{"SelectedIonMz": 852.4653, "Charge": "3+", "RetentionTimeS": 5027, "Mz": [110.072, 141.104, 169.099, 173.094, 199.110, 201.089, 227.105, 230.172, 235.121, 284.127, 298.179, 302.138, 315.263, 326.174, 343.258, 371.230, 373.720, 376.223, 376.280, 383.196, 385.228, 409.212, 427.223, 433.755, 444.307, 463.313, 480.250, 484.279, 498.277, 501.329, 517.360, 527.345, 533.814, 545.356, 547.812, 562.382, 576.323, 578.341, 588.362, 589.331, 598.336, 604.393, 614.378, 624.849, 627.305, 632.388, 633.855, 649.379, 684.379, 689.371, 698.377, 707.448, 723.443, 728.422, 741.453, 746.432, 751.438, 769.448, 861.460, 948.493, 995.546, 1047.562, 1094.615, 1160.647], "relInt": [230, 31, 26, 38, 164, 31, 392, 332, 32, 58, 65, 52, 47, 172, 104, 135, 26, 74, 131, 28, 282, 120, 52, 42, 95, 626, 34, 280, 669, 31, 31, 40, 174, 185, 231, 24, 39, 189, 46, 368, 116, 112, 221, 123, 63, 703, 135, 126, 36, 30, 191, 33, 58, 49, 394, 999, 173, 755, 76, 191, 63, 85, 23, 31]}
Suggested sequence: [+229.1629]-LTTSHPQ[+0.9840]VTAELVSDPADSK[+229.1629]
Match probability: 99%
PTMs: a TMT 6/10/11-plex tag on the N-terminus, deamidation on Q7 and a TMT 6/10/11-plex tag on K20 | Formula: C105[13C]8H185N25[15N]2O39 | Precursor error: +8.2 ppm | Share of listed intensity explained: 89% | Bonds covered: 19 of 19 | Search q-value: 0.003 | Source protein: Putative cell wall binding repeat 2-containing protein (Dhaf_4483, B8FWI6) | Organism: Desulfitobacterium hafniense
Identified fragments: y1 (376.280) | y2 (463.313) | y3 (578.341) | y4 (649.379) | y5 (746.432) | y5^2+ (373.720) | y6 (861.460) | y7 (948.493) | y8 (1047.562) | y9 (1160.647) | b1 (343.258) | b2 (444.307) | b3 (545.356) | b4 (632.388) | b5 (769.448) | b5^2+ (385.228) | b6^2+ (433.755) | b7 (995.546) | b7^2+ (498.277) | b8 (1094.615) | b8^2+ (547.812) | b9^2+ (598.336) | b10^2+ (633.855) | b11^2+ (698.377) | y5-H2O (728.422) | b3-H2O (527.345) | b4-H2O (614.378) | b5-H2O (751.438) | b5-H2O^2+ (376.223) | b9-H2O^2+ (589.331) | b10-H2O^2+ (624.849) | b11-H2O^2+ (689.371) | a1 (315.263) | a3 (517.360) | a4 (604.393) | a5 (741.453) | internal PA-CO (141.104) | internal PA (169.099) | internal TA (173.094) | internal PQ[+0.9840]-CO (199.110) | internal AE (201.089) | internal PQ[+0.9840] (227.105) | internal HP (235.121) | internal DPA (284.127) | internal TAE (302.138) | internal PQ[+0.9840]V (326.174) | internal PQ[+0.9840]VT (427.223) | internal PQ[+0.9840]VTAE (627.305) | immonium H (110.072) | whole tag (230.172)

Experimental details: Species sampled: Desulfitobacterium hafniense DCB-2. Sample details: strain: DCB-2; material: cells; extract: OFF-Gel peptide fraction; fraction: 01. Protein digestion was performed with trypsin. Data were collected with HCD fragmentation on Orbitrap Fusion Lumos.